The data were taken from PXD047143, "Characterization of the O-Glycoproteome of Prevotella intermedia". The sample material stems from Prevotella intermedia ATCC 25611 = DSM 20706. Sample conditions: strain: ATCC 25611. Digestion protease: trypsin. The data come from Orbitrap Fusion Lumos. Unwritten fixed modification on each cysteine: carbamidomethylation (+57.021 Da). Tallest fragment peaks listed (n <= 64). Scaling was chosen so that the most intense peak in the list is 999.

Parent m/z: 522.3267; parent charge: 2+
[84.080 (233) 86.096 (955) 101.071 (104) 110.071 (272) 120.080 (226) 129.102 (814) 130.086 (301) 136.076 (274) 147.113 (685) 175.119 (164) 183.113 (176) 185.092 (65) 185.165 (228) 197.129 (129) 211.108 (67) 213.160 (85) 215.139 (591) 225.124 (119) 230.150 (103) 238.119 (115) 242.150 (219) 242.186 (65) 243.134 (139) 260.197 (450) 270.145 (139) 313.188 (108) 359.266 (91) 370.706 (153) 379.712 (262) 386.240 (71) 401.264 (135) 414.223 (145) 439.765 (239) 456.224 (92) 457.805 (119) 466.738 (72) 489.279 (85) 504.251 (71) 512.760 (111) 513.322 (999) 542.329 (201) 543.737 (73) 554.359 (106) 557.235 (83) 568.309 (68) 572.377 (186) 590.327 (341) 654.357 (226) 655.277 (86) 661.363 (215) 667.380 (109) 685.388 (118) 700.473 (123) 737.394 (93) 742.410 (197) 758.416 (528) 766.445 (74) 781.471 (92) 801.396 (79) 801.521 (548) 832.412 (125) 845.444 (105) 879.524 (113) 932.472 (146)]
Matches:
#1 EITKNVVLK - very strong
Formula: C47H86N12O14
Theoretical neutral mass: 1042.6386 Da
Cleavages seen: 7 of 8
Observed mass: 1042.639 Da
Ion assignments: {"84.080": "Imm-K-NH3", "86.096": "Imm-L/I", "129.102": "y1-H2O", "130.086": "y1-NH3", "147.113": "y1", "185.165": "int. VL-CO", "213.160": "int. VL", "215.139": "a2", "225.124": "b2-H2O", "230.150": "int. TK", "242.186": "y2-H2O", "243.134": "b2", "260.197": "y2", "313.188": "int. NVV", "359.266": "y3", "401.264": "y7^2", "457.805": "y8^2", "513.322": "p-H2O^2", "568.309": "b5-H2O", "572.377": "y5", "667.380": "b6-H2O", "685.388": "b6", "700.473": "y6", "766.445": "b7-H2O", "801.521": "y7", "879.524": "b8-H2O"}
Further peaks fit a co-eluting peptide: LSSPATLNSR (2+, m/z 523.29): y1 175.119, y4 489.279, y5 590.327, y6 661.363, y7 758.416, y8 845.444